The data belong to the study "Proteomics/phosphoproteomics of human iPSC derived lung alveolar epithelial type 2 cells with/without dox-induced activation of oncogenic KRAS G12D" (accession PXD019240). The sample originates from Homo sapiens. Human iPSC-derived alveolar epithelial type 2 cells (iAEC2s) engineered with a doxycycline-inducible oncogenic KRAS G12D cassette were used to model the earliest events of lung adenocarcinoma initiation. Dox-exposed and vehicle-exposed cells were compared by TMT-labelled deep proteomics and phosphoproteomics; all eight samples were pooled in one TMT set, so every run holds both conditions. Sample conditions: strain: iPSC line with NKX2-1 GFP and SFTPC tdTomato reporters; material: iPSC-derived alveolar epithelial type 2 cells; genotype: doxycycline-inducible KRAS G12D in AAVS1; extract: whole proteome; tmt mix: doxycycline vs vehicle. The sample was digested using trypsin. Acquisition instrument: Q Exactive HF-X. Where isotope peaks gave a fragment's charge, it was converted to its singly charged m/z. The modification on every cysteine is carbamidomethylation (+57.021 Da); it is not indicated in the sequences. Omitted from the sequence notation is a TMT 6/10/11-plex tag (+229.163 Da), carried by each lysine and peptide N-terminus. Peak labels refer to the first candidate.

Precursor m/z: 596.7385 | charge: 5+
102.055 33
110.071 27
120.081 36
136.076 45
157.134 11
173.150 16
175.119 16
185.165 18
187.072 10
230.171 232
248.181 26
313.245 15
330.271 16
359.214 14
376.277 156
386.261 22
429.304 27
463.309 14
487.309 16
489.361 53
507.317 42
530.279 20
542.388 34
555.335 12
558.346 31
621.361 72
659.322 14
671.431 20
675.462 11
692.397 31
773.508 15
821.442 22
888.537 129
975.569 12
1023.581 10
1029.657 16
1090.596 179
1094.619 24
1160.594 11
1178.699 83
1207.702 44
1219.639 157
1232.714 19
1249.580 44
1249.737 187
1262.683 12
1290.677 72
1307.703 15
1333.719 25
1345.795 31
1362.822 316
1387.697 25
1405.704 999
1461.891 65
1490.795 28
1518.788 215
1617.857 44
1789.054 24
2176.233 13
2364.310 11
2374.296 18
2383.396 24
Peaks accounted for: b8 (1405.704), y8 (1362.822), cleaved tag (230.171), b9 (1518.788), y7 (1249.737), b5 (1090.596), b6 (1219.639), y1 (376.277), b3 (888.537), y6 (1178.699), b7 (1290.677), y3 (621.361), y9 (1461.891), b10 (1617.857), y2 (507.317), internal LAK (542.388), immonium E (102.055), y4 (692.397), internal AKE (558.346), y8-NH3 (1345.795), a9 (1490.795), internal AK (429.304), b8-H2O (1387.697), y5 (821.442), internal LAKE (671.431), y7-NH3 (1232.714), internal KE (487.309), b2 (773.508), a7 (1262.683), b4 (975.569), internal AD (187.072)
Leading candidate: WKDSDEADLVLAKEANMK, near certain
Modifications: only the fixed ones; Precursor error: +0.1 ppm; Explained intensity: 83%; Backbone bonds with an ion: 16 of 17; Protein's organism: Homo sapiens; Order not shown by the fragments: W1-K2